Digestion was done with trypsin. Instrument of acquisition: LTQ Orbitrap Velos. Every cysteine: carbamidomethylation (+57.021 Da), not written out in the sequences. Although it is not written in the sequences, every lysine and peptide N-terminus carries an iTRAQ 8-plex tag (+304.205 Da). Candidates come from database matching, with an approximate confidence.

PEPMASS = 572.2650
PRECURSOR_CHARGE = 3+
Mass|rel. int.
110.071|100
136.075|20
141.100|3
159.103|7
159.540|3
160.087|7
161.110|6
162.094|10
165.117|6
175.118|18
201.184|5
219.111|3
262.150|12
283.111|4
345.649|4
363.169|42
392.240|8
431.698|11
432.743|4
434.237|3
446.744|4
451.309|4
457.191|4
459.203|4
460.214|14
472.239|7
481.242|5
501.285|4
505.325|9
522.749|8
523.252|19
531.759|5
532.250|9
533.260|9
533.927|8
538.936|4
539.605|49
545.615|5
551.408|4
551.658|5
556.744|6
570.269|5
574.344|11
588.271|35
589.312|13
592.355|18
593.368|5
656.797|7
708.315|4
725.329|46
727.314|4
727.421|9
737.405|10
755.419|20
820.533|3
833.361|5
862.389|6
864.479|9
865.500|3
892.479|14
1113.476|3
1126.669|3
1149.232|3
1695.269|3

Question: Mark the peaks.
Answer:
m/z 175.118: y(1) +R
m/z 262.150: y(2) +S
m/z 392.240: b(1) +S
m/z 505.325: b(2) +L
m/z 592.355: b(3) +S
m/z 755.419: b(4) +Y
m/z 892.479: b(5) +H
m/z 446.744: b(5)(2+)
m/z 727.314: b(9)(2+)
m/z 460.214: y(4)-98
m/z 588.271: y(5)-98
m/z 725.329: y(6)-98
m/z 363.169: y(6)-98(2+)
m/z 862.389: y(7)-98
m/z 431.698: y(7)-98(2+)
m/z 556.744: y(9)-98(2+)
m/z 574.344: b(3)-18
m/z 737.405: b(4)-18
m/z 727.421: a(4)
m/z 864.479: a(5)
m/z 539.605: p-98(3+)
m/z 110.071: imm. H
m/z 136.075: imm. Y

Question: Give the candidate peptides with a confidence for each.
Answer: SLSYHHQES[+79.9663]SR - 0.98

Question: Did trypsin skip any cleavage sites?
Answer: Missed sites: 0.

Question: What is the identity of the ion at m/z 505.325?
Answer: The identity of the m/z 505.325 peak is b(2): the first 2 residues (SL), charge 1+.

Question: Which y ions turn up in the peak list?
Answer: y1 and y2.

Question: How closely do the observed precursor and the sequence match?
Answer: -2.7 ppm, based on a calculated m/z of 572.2666.